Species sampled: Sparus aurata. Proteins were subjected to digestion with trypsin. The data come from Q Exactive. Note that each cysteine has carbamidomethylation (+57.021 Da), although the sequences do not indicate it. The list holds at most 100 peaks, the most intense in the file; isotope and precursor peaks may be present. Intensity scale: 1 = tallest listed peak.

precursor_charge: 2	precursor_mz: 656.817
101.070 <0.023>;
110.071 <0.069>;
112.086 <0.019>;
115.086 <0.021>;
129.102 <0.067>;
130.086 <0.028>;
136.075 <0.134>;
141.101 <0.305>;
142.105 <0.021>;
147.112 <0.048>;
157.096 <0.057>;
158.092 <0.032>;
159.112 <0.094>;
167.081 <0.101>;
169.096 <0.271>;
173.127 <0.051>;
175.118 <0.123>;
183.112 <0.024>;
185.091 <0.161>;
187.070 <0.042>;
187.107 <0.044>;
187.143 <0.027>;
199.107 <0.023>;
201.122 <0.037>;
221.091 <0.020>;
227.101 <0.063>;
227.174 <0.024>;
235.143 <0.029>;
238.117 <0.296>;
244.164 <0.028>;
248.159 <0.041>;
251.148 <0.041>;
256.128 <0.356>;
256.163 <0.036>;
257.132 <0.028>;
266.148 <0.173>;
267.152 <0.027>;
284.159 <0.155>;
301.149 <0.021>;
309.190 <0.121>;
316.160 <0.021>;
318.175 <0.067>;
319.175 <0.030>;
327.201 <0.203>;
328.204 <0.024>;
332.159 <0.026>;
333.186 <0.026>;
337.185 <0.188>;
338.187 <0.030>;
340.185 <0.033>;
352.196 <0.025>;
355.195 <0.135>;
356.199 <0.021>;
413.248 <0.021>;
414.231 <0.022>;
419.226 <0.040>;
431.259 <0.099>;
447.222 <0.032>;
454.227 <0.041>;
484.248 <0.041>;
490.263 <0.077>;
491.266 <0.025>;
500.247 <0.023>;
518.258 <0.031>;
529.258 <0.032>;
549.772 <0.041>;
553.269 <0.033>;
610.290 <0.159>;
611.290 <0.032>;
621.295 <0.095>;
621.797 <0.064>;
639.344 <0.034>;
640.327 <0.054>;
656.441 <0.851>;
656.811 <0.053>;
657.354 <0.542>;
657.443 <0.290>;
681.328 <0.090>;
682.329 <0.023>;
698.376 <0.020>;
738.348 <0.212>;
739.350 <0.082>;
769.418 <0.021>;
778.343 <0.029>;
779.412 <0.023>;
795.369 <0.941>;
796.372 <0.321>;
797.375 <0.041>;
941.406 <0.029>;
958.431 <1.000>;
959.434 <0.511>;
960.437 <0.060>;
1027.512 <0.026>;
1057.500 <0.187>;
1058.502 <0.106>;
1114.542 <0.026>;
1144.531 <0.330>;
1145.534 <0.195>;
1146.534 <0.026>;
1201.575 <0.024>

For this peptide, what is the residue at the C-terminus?
R (arginine).

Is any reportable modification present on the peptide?
Negative.

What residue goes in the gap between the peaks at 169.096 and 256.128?
The spacing of 87.032 matches serine (S), whose residue mass is 87.032.

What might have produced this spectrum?
APSVYGGAGGYGTR (firm)

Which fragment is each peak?
112.09: imm R-NH3, 136.08: imm Y, 141.10: a2+, 142.11: a2+ isotope, 157.10: internal PS-CO, 158.09: y1-NH3+, 159.11: internal SV-CO, 167.08: internal PS-H2O, 169.10: b2+, 175.12: y1+, 185.09: internal PS, 187.11: internal SV, 221.09: internal YG, 238.12: b3-H2O+, 256.13: b3+, 257.13: b3+ isotope, 266.15: internal PSV-H2O, 267.15: internal PSV-H2O isotope, 284.16: internal PSV, 316.16: y3-NH3+, 327.20: a4+, 328.20: a4+ isotope, 332.16: y7-H2O++, 333.19: y3+, 337.19: b4-H2O+, 338.19: b4-H2O+ isotope, 355.20: b4+, 356.20: b4+ isotope, 447.22: internal PSVY, 490.26: a5+, 491.27: a5+ isotope, 500.25: b5-H2O+, 518.26: b5+, 529.26: y11++, 553.27: y5+, 610.29: y6+, 611.29: y6+ isotope, 621.30: y13++, 621.80: y13++ isotope, 656.81: prec++, 681.33: y7+, 682.33: y7+ isotope, 738.35: y8+, 739.35: y8+ isotope, 778.34: y9-NH3+, 795.37: y9+, 796.37: y9+ isotope, 797.38: y9+ 2nd isotope, 941.41: y10-NH3+, 958.43: y10+, 959.43: y10+ isotope, 960.44: y10+ 2nd isotope, 1057.50: y11+, 1058.50: y11+ isotope, 1144.53: y12+, 1145.53: y12+ isotope, 1146.53: y12+ 2nd isotope

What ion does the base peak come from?
Ion y10+ is the peak at m/z 958.431: the last 10 residues (YGGAGGYGTR), charge 1+.